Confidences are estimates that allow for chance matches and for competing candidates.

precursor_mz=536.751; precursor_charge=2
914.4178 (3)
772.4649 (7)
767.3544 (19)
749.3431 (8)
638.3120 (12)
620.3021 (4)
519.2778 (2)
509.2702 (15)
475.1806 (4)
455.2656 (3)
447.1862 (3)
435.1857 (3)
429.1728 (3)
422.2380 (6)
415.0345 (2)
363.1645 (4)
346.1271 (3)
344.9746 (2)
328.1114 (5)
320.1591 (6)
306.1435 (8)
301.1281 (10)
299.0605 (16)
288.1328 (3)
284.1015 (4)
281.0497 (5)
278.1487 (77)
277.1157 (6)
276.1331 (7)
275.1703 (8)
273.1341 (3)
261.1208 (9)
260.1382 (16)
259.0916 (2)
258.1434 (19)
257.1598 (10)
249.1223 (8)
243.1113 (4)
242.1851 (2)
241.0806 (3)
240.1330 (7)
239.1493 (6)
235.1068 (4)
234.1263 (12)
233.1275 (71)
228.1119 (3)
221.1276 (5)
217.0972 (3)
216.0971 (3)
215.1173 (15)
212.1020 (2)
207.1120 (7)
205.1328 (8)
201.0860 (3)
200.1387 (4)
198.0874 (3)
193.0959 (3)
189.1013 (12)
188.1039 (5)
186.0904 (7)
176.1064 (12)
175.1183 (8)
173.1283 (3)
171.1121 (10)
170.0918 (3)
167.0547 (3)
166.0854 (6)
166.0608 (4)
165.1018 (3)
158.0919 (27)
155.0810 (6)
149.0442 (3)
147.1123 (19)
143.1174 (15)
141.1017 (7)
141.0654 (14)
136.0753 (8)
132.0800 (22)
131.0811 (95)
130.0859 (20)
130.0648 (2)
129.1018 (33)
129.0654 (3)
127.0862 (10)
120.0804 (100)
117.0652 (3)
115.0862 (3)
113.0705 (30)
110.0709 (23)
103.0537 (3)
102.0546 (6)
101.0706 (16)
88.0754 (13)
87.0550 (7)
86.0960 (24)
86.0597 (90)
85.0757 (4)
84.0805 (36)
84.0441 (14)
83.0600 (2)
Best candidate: (+57.02)-TFEESFQK, probability 85%; none of these, probability 15%
PTMs: carbamidomethylation on the N-terminus
Elemental formula: C48H69N11O17
Calculated monoisotopic mass: 1071.4873 Da
Peak assignments:
m/z 120.0804: imm(F)
m/z 131.0811: a1
m/z 278.1487: a2
m/z 84.0805: imm(K-NH3)
m/z 129.1018: y1-H2O
m/z 130.0859: y1-NH3
m/z 258.1434: y2-NH3
m/z 767.3544: y6
m/z 147.1123: y1
m/z 101.0706: imm(Q)
m/z 509.2702: y4
m/z 84.0441: imm(E-H2O)
m/z 638.3120: y5
m/z 257.1598: y2-H2O
m/z 306.1435: b2
m/z 275.1703: y2
m/z 749.3431: y6-H2O
m/z 422.2380: y3
m/z 102.0546: imm(E)
m/z 620.3021: y5-H2O
m/z 363.1645: int(SFQ)
m/z 914.4178: y7
m/z 435.1857: b3
m/z 288.1328: b2-H2O

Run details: The proteins had been digested by trypsin. Fragmentation = HCD.